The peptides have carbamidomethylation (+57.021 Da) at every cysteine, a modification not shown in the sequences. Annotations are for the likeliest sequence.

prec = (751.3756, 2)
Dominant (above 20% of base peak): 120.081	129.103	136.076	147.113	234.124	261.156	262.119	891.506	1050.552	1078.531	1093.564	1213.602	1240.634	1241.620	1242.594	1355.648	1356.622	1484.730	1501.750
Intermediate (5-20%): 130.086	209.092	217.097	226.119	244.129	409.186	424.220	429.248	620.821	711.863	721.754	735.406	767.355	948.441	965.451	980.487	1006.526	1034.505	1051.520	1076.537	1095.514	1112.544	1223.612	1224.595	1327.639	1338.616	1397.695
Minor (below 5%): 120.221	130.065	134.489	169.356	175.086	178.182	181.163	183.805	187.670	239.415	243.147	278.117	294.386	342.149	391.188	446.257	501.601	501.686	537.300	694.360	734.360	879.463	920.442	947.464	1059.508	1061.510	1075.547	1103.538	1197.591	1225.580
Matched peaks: y1+ +K = 147.113; y2+ +N = 261.156; y3+ +Y = 424.220; y4+ +L = 537.300; y6+ +PT = 735.406; y7+ +R = 891.506; y7++ = 446.257; y8+ +D = 1006.526; y9+ +S = 1093.564; y10+ +F = 1240.634; y10++ = 620.821; y11++ +F = 694.360; b2+ +NF = 262.119; b3+ +F = 409.186; b6+ +SDR = 767.355; b8+ +PT = 965.451; b9+ +L = 1078.531; b11+ +YN = 1355.648; y1-H2O+ = 129.103; y1-NH3+ = 130.086; y2-H2O+ = 243.147; y2-NH3+ = 244.129; y9-H2O+ = 1075.547; y9-NH3+ = 1076.537; y10-NH3+ = 1223.612; b9-NH3+ = 1061.510; b11-NH3+ = 1338.616; a2+ = 234.124; a11+ = 1327.639; p+ = 1501.750; int. YN = 278.117; immonium F = 120.081; immonium Y = 136.076
Leading candidate: NFFSDRPTLYNK
Confidence: 99%
Chemical formula: C69H100N18O20
Theoretical neutral mass: 1500.7361 Da
Precursor mass error: +0.3 ppm
Intensity explained: 65%
Protein: Transmembrane emp24 domain-containing protein 3 (LOC113496836, A0A7E5VUH8)
Position in protein: 198-209
Order not fixed by the main ion series: P7-T8

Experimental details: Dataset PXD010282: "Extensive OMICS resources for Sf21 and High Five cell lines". Species listed for the study: Spodoptera frugiperda and Trichoplusia ni. Experimental condition: strain: High Five; material: cells; extract: tryptic peptides, high pH reversed-phase prefractionated; method: MaxQuant Andromeda peak list, HCD FTMS. The peptides result from digestion with trypsin. Charge deconvolution was applied to those fragments whose charge was readable.